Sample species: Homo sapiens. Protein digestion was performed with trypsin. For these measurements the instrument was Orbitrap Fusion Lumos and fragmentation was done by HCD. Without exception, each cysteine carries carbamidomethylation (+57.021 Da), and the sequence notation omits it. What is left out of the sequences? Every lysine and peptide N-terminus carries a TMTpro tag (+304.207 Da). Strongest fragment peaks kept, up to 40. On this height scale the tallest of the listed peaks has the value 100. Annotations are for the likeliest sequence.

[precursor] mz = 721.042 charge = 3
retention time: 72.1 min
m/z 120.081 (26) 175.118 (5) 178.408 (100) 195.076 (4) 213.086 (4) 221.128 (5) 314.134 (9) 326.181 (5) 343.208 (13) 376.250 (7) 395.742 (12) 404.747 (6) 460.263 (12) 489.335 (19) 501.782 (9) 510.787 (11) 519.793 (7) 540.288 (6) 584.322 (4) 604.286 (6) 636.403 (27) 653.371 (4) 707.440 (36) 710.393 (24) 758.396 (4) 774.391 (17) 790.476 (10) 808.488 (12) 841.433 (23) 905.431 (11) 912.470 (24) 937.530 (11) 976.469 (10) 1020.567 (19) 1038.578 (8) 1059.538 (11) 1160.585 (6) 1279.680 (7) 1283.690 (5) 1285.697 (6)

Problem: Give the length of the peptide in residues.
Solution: Length: 17 residues.

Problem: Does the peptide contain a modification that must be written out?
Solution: Yes. Mods: oxidation on M14.

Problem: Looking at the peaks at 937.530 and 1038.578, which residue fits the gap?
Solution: Gap 101.048: threonine (T), residue mass 101.048.

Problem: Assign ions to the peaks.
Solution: y1 +R = 175.118, y3 +PA = 343.208, y5 +NM[Oxidation] = 604.286, y7 +GI = 774.391, y8 +M = 905.431, y9 +A = 976.469, b1 +A = 376.250, b2 +L = 489.335, b3 +F = 636.403, b4 +A = 707.440, b5 +T = 808.488, b6 +E = 937.530, b7 +T = 1038.578, y3-NH3 = 326.181, y5-CH4SO = 540.288, y6-CH4SO = 653.371, y7-CH4SO = 710.393, y8-CH4SO = 841.433, y9-CH4SO = 912.470, y10-CH4SO = 1059.538, y11-CH4SO = 1160.585, b5-H2O = 790.476, b7-H2O = 1020.567, imm. F = 120.081

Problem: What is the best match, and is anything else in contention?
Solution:
#1 ALFATETFAMGINM[Oxidation]PAR	0.98

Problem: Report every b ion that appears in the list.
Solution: b1, b2, b3, b4, b5, b6 and b7.